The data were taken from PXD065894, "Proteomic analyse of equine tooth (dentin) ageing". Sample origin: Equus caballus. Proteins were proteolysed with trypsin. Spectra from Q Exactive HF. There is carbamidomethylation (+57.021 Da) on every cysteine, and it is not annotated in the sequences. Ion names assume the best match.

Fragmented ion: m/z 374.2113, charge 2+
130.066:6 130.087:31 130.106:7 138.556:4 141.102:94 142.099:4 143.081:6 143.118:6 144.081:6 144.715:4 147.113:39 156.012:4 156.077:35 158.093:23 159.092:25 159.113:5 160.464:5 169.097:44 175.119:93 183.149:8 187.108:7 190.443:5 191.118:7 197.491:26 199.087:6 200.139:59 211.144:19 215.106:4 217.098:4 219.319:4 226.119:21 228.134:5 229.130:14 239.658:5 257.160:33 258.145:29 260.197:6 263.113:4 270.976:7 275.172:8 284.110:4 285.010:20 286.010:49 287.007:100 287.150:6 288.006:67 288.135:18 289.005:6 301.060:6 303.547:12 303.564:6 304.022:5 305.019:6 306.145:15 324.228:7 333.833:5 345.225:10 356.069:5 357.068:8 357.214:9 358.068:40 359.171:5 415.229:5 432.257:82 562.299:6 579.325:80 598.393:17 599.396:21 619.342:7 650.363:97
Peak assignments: 175.12 -> y1+ +R, 345.23 -> y3+ +AV, 432.26 -> y4+ +S, 579.33 -> y5+ +F, 650.36 -> y6+ +A, 169.10 -> b2+ +PA, 158.09 -> y1-NH3+, 257.16 -> y2-NH3+, 415.23 -> y4-NH3+, 562.30 -> y5-NH3+, 141.10 -> a2+, 258.15 -> internal-SAV, 288.14 -> internal-AFS-H2O, 306.15 -> internal-AFS
Proposed peptide: PAFSAVR [99%]
Backbone bonds with an ion: 5 of 6 | Measured neutral mass: 746.408 Da | Order not fixed by the main ion series: A5-V6